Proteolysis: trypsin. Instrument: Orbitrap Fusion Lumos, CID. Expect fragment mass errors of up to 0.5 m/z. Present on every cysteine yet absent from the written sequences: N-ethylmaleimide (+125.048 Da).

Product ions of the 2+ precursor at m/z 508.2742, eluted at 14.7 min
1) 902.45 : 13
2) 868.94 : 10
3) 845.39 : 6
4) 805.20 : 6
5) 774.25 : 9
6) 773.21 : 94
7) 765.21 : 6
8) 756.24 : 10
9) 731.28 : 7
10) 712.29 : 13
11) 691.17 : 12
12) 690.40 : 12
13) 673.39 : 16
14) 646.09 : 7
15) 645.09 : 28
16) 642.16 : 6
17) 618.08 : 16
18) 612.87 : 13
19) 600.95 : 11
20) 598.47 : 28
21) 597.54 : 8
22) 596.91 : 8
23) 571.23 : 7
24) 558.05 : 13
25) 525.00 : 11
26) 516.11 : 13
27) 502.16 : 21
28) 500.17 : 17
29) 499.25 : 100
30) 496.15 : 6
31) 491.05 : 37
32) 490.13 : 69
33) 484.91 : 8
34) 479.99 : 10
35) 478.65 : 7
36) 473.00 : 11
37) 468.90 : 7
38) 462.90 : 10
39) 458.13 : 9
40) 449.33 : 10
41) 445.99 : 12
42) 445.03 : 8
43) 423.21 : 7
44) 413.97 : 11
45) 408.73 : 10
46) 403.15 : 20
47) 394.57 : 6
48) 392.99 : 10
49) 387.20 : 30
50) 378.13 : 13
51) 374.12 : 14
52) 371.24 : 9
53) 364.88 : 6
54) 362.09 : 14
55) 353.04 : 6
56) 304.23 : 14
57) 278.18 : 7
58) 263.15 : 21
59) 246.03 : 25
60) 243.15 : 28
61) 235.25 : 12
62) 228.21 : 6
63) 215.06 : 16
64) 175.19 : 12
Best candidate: IEQELVER [very strong, 99%]
Mass error: -0.7 ppm
Backbone bonds with an ion: 7 of 7
Neutral mass: 1014.534 Da
Residues the ladder does not order: none
Ions assigned:
- 499.25: parent-18^2
- 773.21: y6
- 387.20: y6^2
- 243.15: b2
- 645.09: y5
- 403.15: y3
- 215.06: a2
- 304.23: y2
- 516.11: y4
- 902.45: y7
- 712.29: b6
- 175.19: y1
- 371.24: b3
- 774.25: y6 M+1
- 646.09: y5 M+1
- 353.04: b3-18